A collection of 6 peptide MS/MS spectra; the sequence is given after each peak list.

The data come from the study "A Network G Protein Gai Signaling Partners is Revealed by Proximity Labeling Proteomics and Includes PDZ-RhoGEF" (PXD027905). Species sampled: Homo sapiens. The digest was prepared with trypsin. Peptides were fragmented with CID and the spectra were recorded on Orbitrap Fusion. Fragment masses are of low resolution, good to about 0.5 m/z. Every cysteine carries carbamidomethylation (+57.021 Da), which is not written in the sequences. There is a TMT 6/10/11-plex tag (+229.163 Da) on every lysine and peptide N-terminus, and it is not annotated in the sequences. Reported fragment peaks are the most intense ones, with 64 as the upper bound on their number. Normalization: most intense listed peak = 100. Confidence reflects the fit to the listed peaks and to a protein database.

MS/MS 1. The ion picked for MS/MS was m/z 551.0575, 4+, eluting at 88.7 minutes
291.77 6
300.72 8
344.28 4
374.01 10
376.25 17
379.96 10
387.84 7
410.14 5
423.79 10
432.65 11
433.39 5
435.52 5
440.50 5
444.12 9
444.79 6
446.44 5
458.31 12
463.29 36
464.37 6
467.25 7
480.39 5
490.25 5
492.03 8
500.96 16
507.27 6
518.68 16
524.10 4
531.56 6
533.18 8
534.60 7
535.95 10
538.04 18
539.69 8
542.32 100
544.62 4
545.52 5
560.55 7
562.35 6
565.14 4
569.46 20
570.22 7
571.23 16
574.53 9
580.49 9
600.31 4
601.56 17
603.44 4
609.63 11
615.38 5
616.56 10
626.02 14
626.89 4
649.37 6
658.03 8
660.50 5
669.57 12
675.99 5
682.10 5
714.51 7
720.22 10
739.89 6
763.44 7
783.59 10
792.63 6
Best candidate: QFGSNTSLHLLSSHSK (secure, 99%)
Neutral mass: 2200.201 Da
Order taken from the database: Q1-G3, L11-S13
Peak annotations: y2 (463.29), y8²⁺ (569.46), b9²⁺ (601.56), y1 (376.25), y7²⁺ (500.96), y9²⁺ (626.02), y10²⁺ (669.57), y11²⁺ (720.22), b14³⁺ (580.49), b10²⁺ (658.03), b5 (763.44), b4 (649.37), y2 M+1 (464.37), b3 (562.35), y3 (600.31)

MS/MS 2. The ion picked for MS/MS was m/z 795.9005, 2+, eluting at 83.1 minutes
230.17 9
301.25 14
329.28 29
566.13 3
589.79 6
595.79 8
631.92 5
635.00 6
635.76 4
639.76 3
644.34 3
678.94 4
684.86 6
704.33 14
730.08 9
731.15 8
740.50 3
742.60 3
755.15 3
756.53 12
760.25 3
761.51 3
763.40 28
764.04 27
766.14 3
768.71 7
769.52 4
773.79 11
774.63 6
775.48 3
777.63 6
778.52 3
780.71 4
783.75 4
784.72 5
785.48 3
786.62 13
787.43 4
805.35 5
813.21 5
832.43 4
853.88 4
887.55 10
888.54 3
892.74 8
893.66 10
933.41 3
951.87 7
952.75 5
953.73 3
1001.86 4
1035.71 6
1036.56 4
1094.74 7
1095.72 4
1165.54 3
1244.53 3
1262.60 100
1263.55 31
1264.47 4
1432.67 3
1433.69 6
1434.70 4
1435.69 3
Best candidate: VPTMQTPGSCGAR (probable, 90%)
Neutral mass: 1589.786 Da
Order taken from the database: T3-M4, P7-R13
Peak annotations: y12 (1262.60), y12 M+1 (1263.55), b1 (329.28), y7 (704.33), a1 (301.25), b5 (786.62), b6 (887.55), y8 (805.35), y12²⁺ (631.92), y9 (933.41), y12-H2O (1244.53), b6 M+1 (888.54), y11 (1165.54)

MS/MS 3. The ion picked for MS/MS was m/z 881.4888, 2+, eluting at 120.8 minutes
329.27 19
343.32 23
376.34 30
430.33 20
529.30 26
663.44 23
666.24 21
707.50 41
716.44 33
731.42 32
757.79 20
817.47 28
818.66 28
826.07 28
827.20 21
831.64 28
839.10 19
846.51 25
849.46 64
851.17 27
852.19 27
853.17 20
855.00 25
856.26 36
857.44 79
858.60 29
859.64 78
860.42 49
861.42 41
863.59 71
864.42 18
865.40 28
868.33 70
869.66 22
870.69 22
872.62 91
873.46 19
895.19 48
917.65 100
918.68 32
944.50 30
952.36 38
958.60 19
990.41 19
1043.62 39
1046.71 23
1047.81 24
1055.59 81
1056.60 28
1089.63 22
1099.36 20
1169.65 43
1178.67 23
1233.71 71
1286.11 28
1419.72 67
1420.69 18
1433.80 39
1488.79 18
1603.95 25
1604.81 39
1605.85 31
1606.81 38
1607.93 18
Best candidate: IGEGSTGIVCIATVR (probable, 90%)
Neutral mass: 1760.963 Da
Order taken from the database: G2-E3, G4-S5, T6-G7, C10-T13, V14-R15
Peak annotations: prec-H2O²⁺ (872.62), y12 (1233.71), y14 (1419.72), b9 (1043.62), b8 (944.50), b7 (831.64), b3 (529.30), b1 (343.32), y10 (1089.63), b13 (1488.79), y14 M+1 (1420.69)

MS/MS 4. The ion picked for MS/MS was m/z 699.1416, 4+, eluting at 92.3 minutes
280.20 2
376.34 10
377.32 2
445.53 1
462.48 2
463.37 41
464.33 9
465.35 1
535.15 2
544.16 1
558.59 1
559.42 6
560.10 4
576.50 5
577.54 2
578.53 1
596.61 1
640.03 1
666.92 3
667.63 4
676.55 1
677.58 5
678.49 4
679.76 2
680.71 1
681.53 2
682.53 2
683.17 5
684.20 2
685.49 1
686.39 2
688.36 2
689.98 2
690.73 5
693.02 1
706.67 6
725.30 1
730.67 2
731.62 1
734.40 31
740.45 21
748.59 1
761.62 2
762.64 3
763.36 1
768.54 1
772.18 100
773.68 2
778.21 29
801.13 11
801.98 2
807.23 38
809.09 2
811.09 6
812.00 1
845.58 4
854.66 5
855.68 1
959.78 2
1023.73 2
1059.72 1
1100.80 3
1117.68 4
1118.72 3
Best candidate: VHQHSAVQQNYVSPLQATISK (secure, 99%)
Neutral mass: 2792.537 Da
Order taken from the database: V1-Q3, H4-Y11, P14-L15, Q16-A17
Peak annotations: y2 (463.37), b20³⁺ (807.23), y18³⁺ (734.40), b19³⁺ (778.21), b18³⁺ (740.45), y1 (376.34), y2 M+1 (464.33), b12²⁺ (811.09), b13²⁺ (854.66), y4 (677.58), b13-H2O²⁺ (845.58), b15²⁺ (959.78), b11²⁺ (761.62), y1 M+1 (377.32)

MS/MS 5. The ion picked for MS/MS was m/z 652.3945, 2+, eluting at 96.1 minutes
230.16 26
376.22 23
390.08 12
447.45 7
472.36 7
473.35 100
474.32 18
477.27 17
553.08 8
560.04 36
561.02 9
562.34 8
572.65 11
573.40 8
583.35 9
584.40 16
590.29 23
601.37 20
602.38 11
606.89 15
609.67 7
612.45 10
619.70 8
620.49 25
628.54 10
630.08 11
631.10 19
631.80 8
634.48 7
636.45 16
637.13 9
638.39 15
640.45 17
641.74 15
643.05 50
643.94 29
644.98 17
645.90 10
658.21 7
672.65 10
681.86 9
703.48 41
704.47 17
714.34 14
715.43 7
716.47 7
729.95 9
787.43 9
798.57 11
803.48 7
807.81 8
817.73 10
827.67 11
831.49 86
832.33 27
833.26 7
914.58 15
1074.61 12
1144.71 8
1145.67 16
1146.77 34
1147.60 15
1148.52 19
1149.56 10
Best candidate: CSLLQPK (secure, 99%)
Neutral mass: 1302.774 Da
Order taken from the database: none
Peak annotations: y2 (473.35), b5 (831.49), prec-H2O²⁺ (643.05), b4 (703.48), b5 M+1 (832.33), y1 (376.22), b3 (590.29), y3 (601.37), y2 M+1 (474.32), b4 M+1 (704.47), b2 (477.27), y3-NH3 (584.40), y6 (914.58), b1 (390.08), y5 (827.67), y3-H2O (583.35), a3 (562.34), a5 (803.48)

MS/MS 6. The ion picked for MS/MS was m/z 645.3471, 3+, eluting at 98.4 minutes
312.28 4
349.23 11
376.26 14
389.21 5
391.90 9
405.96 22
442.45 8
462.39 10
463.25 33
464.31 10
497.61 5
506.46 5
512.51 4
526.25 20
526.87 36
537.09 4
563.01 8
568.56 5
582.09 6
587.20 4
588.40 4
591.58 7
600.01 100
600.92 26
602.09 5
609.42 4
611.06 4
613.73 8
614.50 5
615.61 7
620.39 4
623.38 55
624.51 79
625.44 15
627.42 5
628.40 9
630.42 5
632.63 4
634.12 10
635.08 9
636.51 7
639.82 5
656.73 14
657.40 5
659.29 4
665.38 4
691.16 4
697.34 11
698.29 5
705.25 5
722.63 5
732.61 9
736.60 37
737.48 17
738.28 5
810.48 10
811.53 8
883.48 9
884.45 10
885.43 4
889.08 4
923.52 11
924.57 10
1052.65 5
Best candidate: SQHDILQM[Oxidation]ICSK (secure, 99%)
Neutral mass: 1933.019 Da
Order taken from the database: S1-D4
Peak annotations: b8²⁺ (600.01), y3 (623.38), b10²⁺ or y4 (736.60), y2 (463.25), b5²⁺ (405.96), b7²⁺ (526.25), y1 (376.26), b9²⁺ (656.73), b6 (923.52), b4 (697.34), b4²⁺ (349.23), b6²⁺ (462.39), b5 (810.48), y2 M+1 (464.31), y5 (883.48), y7²⁺ (563.01), b4 M+1 (698.29), y6²⁺ (506.46), y3²⁺ (312.28)